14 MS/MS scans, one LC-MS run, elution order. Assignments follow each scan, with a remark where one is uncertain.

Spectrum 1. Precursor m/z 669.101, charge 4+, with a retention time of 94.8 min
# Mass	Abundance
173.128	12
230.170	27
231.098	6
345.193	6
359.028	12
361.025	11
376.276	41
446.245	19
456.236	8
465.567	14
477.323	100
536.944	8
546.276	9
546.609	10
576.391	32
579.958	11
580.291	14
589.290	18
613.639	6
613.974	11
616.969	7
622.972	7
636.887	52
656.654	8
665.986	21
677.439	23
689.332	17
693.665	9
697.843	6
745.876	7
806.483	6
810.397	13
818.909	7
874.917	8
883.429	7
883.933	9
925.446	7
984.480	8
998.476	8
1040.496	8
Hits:
* [+229.1629]-SESRQERYEIEETETVTK[+229.1629] as its M+1 isotope [0.99]
Modified residues: a TMT 6/10/11-plex tag on the N-terminus and a TMT 6/10/11-plex tag on K18; Calculated monoisotopic mass: 2671.3706 Da; Share of listed intensity explained: 71%; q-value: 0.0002; From protein: Caldesmon (CALD1, Q05682)
Identified fragments:
mz,ion
230.170,cleaved tag
231.098,int ET
345.193,b4++
376.276,y1
446.245,b2
465.567,b9+++
477.323,y2
546.276,b11+++
546.609,b11+++ isotope
576.391,y3
589.290,b12+++
622.972,b13+++
665.986,b14+++
677.439,y4
689.332,b9-NH3++
697.843,b9++
745.876,b10-NH3++
806.483,y5
810.397,b11-NH3++
818.909,b11++
874.917,b12-NH3++
883.429,b12++
883.933,b12++ isotope
925.446,b13-NH3++
998.476,b14++
1040.496,b15-NH3++

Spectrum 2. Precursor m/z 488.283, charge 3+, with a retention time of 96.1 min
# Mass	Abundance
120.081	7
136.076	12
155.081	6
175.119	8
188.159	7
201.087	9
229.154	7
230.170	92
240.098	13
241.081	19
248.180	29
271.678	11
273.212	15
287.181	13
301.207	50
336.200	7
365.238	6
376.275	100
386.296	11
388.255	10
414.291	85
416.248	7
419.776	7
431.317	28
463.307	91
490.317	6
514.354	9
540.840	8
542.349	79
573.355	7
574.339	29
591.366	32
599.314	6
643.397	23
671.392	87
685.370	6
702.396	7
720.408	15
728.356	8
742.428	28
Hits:
* [+229.1629]-ALQEAEQSK[+229.1629] as its M+1 isotope [0.99]
Modified residues: a TMT 6/10/11-plex tag on the N-terminus and a TMT 6/10/11-plex tag on K9; Calculated monoisotopic mass: 1460.8241 Da; Share of listed intensity explained: 78%; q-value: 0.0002; From protein: E3 ubiquitin-protein ligase TRIM47 (TRIM47, Q96LD4)
Identified fragments:
mz,ion
201.087,int EA
230.170,cleaved tag
273.212,a1
287.181,y3-H2O++
301.207,b1
376.275,y1
386.296,a2
414.291,b2
463.307,y2
514.354,a3
542.349,b3
573.355,y3-H2O
574.339,y3-NH3
591.366,y3
643.397,a4
671.392,b4
702.396,y4-H2O
720.408,y4
742.428,b5

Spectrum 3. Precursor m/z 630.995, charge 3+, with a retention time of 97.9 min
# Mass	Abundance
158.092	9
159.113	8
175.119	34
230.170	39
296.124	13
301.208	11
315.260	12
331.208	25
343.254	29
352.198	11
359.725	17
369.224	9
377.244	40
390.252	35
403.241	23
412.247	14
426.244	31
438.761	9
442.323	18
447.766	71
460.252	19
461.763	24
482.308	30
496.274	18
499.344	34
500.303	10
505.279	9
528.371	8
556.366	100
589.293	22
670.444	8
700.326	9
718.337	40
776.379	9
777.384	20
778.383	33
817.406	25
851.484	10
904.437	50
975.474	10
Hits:
* [+229.1629]-LVGGPM[+15.9949]DASVEEEGVR as its M+1 isotope [0.80]
* [+229.1629]-LVGGP[+15.9949]MDASVEEEGVR as its M+1 isotope [0.10]
From protein: Cystatin-C (CST3, P01034)
Identified fragments (first sequence):
mz,ion
158.092,y1-NH3
175.119,y1
230.170,cleaved tag
315.260,a1
331.208,y3
343.254,b1
442.323,b2
460.252,y4
499.344,b3
528.371,a4
556.366,b4
589.293,y5
700.326,y6-H2O
718.337,y6
817.406,y7
851.484,b7-CH4SO
904.437,y8
975.474,y9

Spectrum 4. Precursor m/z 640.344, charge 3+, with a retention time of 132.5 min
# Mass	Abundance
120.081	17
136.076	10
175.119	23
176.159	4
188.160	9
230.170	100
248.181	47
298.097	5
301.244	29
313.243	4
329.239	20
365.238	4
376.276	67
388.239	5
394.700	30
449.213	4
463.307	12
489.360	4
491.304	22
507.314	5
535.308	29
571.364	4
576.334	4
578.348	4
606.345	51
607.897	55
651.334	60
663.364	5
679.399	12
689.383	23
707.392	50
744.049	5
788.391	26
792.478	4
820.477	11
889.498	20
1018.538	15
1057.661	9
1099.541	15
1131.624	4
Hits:
* [+229.1629]-GTFATLS[-18.0106]ELHC[+57.0215]DK[+229.1629] [0.70]
* [+229.1629]-GTFATLSE[-18.0106]LHC[+57.0215]DK[+229.1629] [0.15]
From protein: Hemoglobin subunit beta (HBB, P68871)
Identified fragments (first sequence):
mz,ion
120.081,imm F
230.170,cleaved tag
298.097,int HC[+57.0215]
376.276,y1
388.239,b2
394.700,y4++
449.213,int S[-18.0106]ELH
491.304,y2
507.314,a3
535.308,b3
578.348,a4
606.345,b4
651.334,y3
679.399,a5
689.383,b5-H2O
707.392,b5
788.391,y4
792.478,a6
820.477,b6
889.498,b7
1018.538,b8
1099.541,y7
1131.624,b9

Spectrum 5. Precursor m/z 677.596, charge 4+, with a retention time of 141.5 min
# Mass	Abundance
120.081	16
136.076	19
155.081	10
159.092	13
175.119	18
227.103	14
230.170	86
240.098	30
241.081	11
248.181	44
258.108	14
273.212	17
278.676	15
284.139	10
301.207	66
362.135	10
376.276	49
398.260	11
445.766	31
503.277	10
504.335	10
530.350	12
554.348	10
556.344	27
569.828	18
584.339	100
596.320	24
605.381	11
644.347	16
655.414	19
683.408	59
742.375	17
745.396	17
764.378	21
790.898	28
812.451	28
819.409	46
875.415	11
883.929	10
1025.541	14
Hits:
* [+229.1629]-APWVEQEGPEYWDRETQK[+229.1629] as its M+1 isotope [0.99]
Modified residues: a TMT 6/10/11-plex tag on the N-terminus and a TMT 6/10/11-plex tag on K18; Calculated monoisotopic mass: 2705.3491 Da; Share of listed intensity explained: 78%; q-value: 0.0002; From protein: HLA class I histocompatibility antigen, C alpha chain (HLA-C, P10321)
Identified fragments:
mz,ion
136.076,imm Y
155.081,int GP
159.092,imm W
227.103,int PE
230.170,cleaved tag
240.098,int EQ-H2O
258.108,int EQ
273.212,a1
284.139,int PW
301.207,b1
376.276,y1
398.260,b2
445.766,y5++
503.277,y6++
504.335,y2
556.344,a3
584.339,b3
596.320,y7++
605.381,y3
655.414,a4
683.408,b4
742.375,y9++
790.898,y10++
812.451,b5
819.409,y11++
875.415,y12-NH3++
883.929,y12++

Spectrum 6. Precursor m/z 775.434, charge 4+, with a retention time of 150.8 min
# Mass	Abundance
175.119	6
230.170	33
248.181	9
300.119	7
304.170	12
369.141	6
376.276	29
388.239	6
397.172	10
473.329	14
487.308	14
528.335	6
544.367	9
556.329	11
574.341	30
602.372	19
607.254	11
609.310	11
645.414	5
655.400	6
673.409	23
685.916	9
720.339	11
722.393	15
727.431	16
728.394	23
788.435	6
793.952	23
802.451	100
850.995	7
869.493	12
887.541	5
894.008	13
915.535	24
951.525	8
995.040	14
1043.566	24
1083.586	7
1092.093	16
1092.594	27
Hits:
* [+229.1629]-TGVSVEIPPSDSISETVILRGEPEK[+229.1629] as its M+1 isotope [0.99]
Modified residues: a TMT 6/10/11-plex tag on the N-terminus and a TMT 6/10/11-plex tag on K25; Calculated monoisotopic mass: 3096.6960 Da; Share of listed intensity explained: 78%; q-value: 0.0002; From protein: Vigilin (HDLBP, Q00341)
Identified fragments:
mz,ion
230.170,cleaved tag
300.119,int PSD
376.276,y1
388.239,b2
397.172,int PPSD
487.308,b3
556.329,b4-H2O
574.341,b4
602.372,y3
645.414,a5
655.400,b5-H2O
673.409,b5
685.916,y10++
728.394,y18+++
788.435,y5
793.952,y12++
802.451,b6
887.541,a7
894.008,y14++
915.535,b7
951.525,y15++
995.040,y16++
1043.566,y17++
1083.586,y18-NH3++
1092.093,y18++
1092.594,y18++ isotope

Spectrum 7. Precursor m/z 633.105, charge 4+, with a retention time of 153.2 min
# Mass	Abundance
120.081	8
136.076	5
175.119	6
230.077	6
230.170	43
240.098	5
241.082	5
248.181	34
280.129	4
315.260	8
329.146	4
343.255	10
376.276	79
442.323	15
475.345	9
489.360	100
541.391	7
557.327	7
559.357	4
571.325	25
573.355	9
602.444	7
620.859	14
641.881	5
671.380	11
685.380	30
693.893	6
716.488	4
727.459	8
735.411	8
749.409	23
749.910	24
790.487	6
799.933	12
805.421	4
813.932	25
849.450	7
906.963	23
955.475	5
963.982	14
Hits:
* [+229.1629]-LVVADREEVEQEADNILK[+229.1629] as its M+1 isotope [0.99]
Modified residues: a TMT 6/10/11-plex tag on the N-terminus and a TMT 6/10/11-plex tag on K18; Calculated monoisotopic mass: 2527.3899 Da; Share of listed intensity explained: 77%; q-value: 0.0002; From protein: Diphthine methyl ester synthase (DPH5, Q9H2P9)
Identified fragments:
mz,ion
230.077,int DN
230.170,cleaved tag
315.260,a1
329.146,int QEA
343.255,b1
376.276,y1
442.323,b2
489.360,y2
541.391,b3
571.325,b8++
602.444,y3
620.859,b9++
685.380,b10++
716.488,y4
727.459,b5
749.409,b11++
749.910,b11++ isotope
805.421,b12-NH3++
813.932,b12++
849.450,b13++
906.963,b14++
955.475,b15-NH3++
963.982,b15++

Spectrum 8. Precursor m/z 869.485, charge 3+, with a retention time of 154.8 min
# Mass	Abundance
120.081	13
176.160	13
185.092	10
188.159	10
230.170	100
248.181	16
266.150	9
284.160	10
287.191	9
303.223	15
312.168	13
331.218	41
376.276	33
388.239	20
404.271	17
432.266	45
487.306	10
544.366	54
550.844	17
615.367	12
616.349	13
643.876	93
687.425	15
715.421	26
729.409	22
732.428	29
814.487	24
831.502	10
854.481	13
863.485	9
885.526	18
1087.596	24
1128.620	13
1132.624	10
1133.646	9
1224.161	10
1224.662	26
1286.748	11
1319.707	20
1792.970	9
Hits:
* [+229.1629]-TTPSVVAFTADGERLVGMPAK[+229.1629] as its M+1 isotope [0.99]
Modified residues: a TMT 6/10/11-plex tag on the N-terminus and a TMT 6/10/11-plex tag on K21; Calculated monoisotopic mass: 2604.4351 Da; Share of listed intensity explained: 78%; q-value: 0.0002; From protein: Stress-70 protein, mitochondrial (HSPA9, P38646)
Identified fragments:
mz,ion
120.081,imm F
185.092,int PS
230.170,cleaved tag
266.150,int PSV-H2O
284.160,int PSV
303.223,a1
331.218,b1
376.276,y1
404.271,a2
432.266,b2
544.366,y3
550.844,y8++
615.367,y9++
616.349,b4
643.876,y10++
687.425,a5
715.421,b5
732.428,y5
814.487,b6
831.502,y6
863.485,prec-NH3+++
885.526,b7
1087.596,y19++
1133.646,b9
1286.748,y10
1319.707,b11

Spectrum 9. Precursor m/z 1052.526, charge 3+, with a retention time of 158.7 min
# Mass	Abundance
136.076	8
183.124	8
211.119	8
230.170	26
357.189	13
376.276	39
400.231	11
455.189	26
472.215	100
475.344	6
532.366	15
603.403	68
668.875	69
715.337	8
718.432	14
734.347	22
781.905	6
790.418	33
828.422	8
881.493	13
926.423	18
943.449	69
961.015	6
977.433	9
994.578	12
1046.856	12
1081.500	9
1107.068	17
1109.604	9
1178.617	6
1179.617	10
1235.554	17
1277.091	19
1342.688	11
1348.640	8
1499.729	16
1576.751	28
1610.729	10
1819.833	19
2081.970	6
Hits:
* RAEDGSVIDYELIDQDARDLYDAGVK[+229.1629] [0.99]
Modified residues: a TMT 6/10/11-plex tag on K26; Calculated monoisotopic mass: 3154.5621 Da; Share of listed intensity explained: 88%; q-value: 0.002; From protein: Annexin A2 (ANXA2, P07355)
Identified fragments:
mz,ion
136.076,imm Y
211.119,b2-NH3
230.170,cleaved tag
357.189,b3
376.276,y1
455.189,b4-NH3
472.215,b4
475.344,y2
532.366,y3
603.403,y4
668.875,y10++
715.337,b7
718.432,y5
781.905,y12-NH3++
790.418,y12++
828.422,b8
881.493,y6
926.423,b9-NH3
943.449,b9
961.015,y15++
994.578,y7
1046.856,prec-NH3+++
1081.500,b19++
1107.068,y17++
1109.604,y8
1235.554,b11
1277.091,b22++
1342.688,y22++
1348.640,b12
1576.751,b14
1819.833,b16

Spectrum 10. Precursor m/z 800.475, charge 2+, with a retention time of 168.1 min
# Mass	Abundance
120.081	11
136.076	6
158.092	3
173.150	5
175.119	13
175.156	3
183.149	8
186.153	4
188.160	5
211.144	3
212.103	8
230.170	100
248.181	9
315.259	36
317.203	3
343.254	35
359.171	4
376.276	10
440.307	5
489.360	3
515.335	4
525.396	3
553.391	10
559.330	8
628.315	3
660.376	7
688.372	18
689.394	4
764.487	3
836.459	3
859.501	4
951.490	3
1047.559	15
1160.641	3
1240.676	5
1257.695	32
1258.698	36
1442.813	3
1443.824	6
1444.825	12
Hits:
* [+229.1629]-LPLPNFSSLNLR [0.99]
Modified residues: a TMT 6/10/11-plex tag on the N-terminus; Calculated monoisotopic mass: 1598.9347 Da; Share of listed intensity explained: 76%; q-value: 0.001; From protein: Vimentin (VIM, P08670); Termini: one end was not made by the enzyme
Identified fragments:
mz,ion
120.081,imm F
158.092,y1-NH3
175.119,y1
183.149,int PL-CO
211.144,int PL
212.103,int PN
230.170,cleaved tag
315.259,a1
343.254,b1
359.171,int PNF
440.307,b2
515.335,y4
525.396,a3
553.391,b3
689.394,y6
764.487,b5
836.459,y7
1047.559,y9
1160.641,y10
1240.676,y11-NH3
1257.695,y11
1258.698,y11 isotope

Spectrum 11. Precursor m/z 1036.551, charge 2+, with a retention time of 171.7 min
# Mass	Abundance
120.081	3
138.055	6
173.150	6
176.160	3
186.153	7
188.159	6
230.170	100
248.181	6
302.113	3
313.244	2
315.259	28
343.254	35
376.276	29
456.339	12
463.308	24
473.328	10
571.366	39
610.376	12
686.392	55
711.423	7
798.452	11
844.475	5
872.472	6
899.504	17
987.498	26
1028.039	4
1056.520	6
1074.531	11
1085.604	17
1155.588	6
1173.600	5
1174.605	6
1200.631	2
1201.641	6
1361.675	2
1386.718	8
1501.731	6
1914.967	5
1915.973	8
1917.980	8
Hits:
* [+229.1629]-LLDN[+0.9840]WDSVTSTFSK[+229.1629] [0.99]
Modified residues: a TMT 6/10/11-plex tag on the N-terminus, deamidation on N4 and a TMT 6/10/11-plex tag on K14; Calculated monoisotopic mass: 2071.0879 Da; Share of listed intensity explained: 87%; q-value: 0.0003; From protein: Apolipoprotein A-I (APOA1, P02647)
Identified fragments:
mz,ion
120.081,imm F
230.170,cleaved tag
302.113,int N[+0.9840]W
315.259,a1
343.254,b1
376.276,y1
456.339,b2
463.308,y2
571.366,b3
610.376,y3
686.392,b4
711.423,y4
798.452,y5
844.475,a5
872.472,b5
899.504,y6
987.498,b6
1028.039,prec-NH3++
1056.520,b7-H2O
1074.531,b7
1085.604,y8
1155.588,b8-H2O
1173.600,b8
1174.605,b8 isotope
1200.631,y9
1361.675,b10
1386.718,y10
1501.731,y11

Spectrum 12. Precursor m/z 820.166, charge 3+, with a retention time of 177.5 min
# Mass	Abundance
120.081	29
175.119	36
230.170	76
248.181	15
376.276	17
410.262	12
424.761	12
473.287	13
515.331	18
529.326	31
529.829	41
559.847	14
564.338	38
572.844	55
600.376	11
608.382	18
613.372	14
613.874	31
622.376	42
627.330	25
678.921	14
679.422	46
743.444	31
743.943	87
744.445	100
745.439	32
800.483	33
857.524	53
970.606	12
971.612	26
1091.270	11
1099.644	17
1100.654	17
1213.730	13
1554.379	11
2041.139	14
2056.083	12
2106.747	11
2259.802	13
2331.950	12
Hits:
* [+229.1629]-MK[+229.1629]EPLSVLEILSLIQQR as its M+3 isotope [0.99]
Modified residues: a TMT 6/10/11-plex tag on the N-terminus and a TMT 6/10/11-plex tag on K2; Calculated monoisotopic mass: 2454.4649 Da; Share of listed intensity explained: 69%; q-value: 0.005; From protein: Exocyst complex component 3-like protein 2 (EXOC3L2, Q2M3D2)
Identified fragments:
mz,ion
175.119,y1
230.170,cleaved tag
529.326,b5++
529.829,b5++ isotope
564.338,b6-NH3++
572.844,b6++
613.372,b7-H2O++
613.874,b7-NH3++
622.376,b7++
678.921,b8++
679.422,b8++ isotope
743.444,b9++
743.943,b9++ isotope
744.445,y6
857.524,y7
970.606,y8
971.612,y8 isotope
1099.644,y9
1100.654,y9 isotope

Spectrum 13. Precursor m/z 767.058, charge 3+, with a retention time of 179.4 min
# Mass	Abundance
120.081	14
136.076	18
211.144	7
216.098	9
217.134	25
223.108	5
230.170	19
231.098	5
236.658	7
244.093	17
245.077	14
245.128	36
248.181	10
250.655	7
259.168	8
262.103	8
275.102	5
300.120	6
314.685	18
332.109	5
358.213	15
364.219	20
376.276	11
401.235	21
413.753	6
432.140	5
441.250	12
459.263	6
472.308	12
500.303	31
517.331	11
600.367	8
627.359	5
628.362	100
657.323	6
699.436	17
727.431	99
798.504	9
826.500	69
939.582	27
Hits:
* [+229.1629]-GNVQVVIPFLTESYSSSQD [0.90]
Modified residues: a TMT 6/10/11-plex tag on the N-terminus; Calculated monoisotopic mass: 2298.1582 Da; Share of listed intensity explained: 81%; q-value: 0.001; From protein: Ubiquitin-like modifier-activating enzyme 1 (UBA1, P22314); Termini: one end was not made by the enzyme
Identified fragments:
mz,ion
120.081,imm F
136.076,imm Y
211.144,int IP
216.098,int SQ
217.134,int PF-CO
230.170,cleaved tag
231.098,int TE
244.093,y2-H2O
245.077,y2-NH3
245.128,int PF
262.103,y2
332.109,y3-NH3
358.213,int IPF
401.235,b2
459.263,int PFLT
472.308,a3
500.303,b3
600.367,a4
628.362,b4
699.436,a5
727.431,b5
798.504,a6
826.500,b6
939.582,b7

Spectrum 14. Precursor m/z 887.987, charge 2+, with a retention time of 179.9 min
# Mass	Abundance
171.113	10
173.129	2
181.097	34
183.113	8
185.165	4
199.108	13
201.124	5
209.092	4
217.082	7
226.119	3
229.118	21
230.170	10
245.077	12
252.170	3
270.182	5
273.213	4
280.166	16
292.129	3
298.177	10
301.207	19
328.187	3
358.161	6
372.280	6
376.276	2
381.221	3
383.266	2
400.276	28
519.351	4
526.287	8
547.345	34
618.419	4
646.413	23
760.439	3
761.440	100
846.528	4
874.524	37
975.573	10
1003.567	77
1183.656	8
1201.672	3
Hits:
* [+229.1629]-AVFVDLEPTVIDEV [0.99]
Modified residues: a TMT 6/10/11-plex tag on the N-terminus; Calculated monoisotopic mass: 1773.9603 Da; Share of listed intensity explained: 94%; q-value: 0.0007; Termini: one end was not made by the enzyme
Identified fragments:
mz,ion
171.113,int PT-CO
173.129,int TV-CO
181.097,int PT-H2O
183.113,int TV-H2O
199.108,int PT
201.124,int TV
217.082,int DE-CO
229.118,y2-H2O
230.170,cleaved tag
245.077,int DE
273.213,a1
280.166,int PTV-H2O
298.177,int PTV
301.207,b1
328.187,int VDL
358.161,int DLE
372.280,a2
400.276,b2
519.351,a3
526.287,int PTVID
547.345,b3
618.419,a4
646.413,b4
761.440,b5
846.528,a6
874.524,b6
975.573,a7
1003.567,b7
1183.656,b9-H2O
1201.672,b9

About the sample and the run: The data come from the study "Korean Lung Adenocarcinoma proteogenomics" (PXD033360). The sample was prepared from Homo sapiens. Proteogenomic study of lung adenocarcinoma in never-smokers lacking EGFR and ALK alterations, integrating genome, transcriptome and TMT-based proteome and phosphoproteome of tumors and adjacent normal tissue. Tumors were classified into proliferation, immune, angiogenesis and metabolism subgroups with distinct outcomes. Each run is one high-pH fraction of a TMT 10-plex set mixing several patients' samples. The sample: material: lung tissue; clinical group: never-smoker lung adenocarcinoma without EGFR or ALK alteration; extract: tryptic peptides, high-pH reversed-phase fraction, global proteome; fraction: 6. The enzyme used for digestion was trypsin. How were the spectra acquired? On Q Exactive, using HCD.